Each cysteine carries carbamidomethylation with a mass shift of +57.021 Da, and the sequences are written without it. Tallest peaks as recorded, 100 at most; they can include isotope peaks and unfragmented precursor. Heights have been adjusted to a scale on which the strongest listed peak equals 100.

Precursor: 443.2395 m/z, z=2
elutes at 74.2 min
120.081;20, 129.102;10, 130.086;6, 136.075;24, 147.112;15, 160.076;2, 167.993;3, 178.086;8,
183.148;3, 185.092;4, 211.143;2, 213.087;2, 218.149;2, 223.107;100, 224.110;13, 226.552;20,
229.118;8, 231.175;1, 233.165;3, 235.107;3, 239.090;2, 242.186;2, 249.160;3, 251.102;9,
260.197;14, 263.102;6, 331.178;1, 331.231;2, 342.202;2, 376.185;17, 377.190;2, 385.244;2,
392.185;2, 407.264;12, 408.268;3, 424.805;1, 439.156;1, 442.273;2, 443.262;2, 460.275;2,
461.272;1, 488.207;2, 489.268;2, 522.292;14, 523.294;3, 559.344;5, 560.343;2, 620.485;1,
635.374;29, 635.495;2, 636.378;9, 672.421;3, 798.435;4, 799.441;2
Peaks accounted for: [(147.11, "y1 +K"), (260.20, "y2 +L"), (407.26, "y3 +F"), (522.29, "y4 +D"), (635.37, "y5 +I"), (798.44, "y6 +Y"), (251.10, "b2 +SY"), (129.10, "y1-H2O"), (130.09, "y1-NH3"), (242.19, "y2-H2O"), (223.11, "a2"), (229.12, "ID internal"), (235.11, "DF-CO internal"), (263.10, "DF internal"), (376.19, "IDF internal"), (489.27, "IDFL internal"), (120.08, "immonium F"), (136.08, "immonium Y"), (224.11, "a2 M+1"), (377.19, "IDF internal M+1"), (408.27, "y3 M+1"), (523.29, "y4 M+1"), (636.38, "y5 M+1"), (799.44, "y6 M+1")]
Leading candidate: SYIDFLK
Confidence in the match: confident
Alternatives: -
Precursor error: +0.1 ppm; Matched intensity: 78%; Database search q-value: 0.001; From protein: Transcriptional repressor (CBS1_01315, A0ABX5QQ24); Organism: Fervidobacterium changbaicum; Order not fixed by the main ion series: none

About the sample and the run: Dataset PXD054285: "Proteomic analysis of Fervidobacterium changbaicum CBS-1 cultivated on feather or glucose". The sample analysed here came from Fervidobacterium changbaicum. Experimental condition: strain: CBS-1; genome: CP026721. Digestion protease: trypsin. The experiment used Orbitrap Exploris 480 as its mass spectrometer.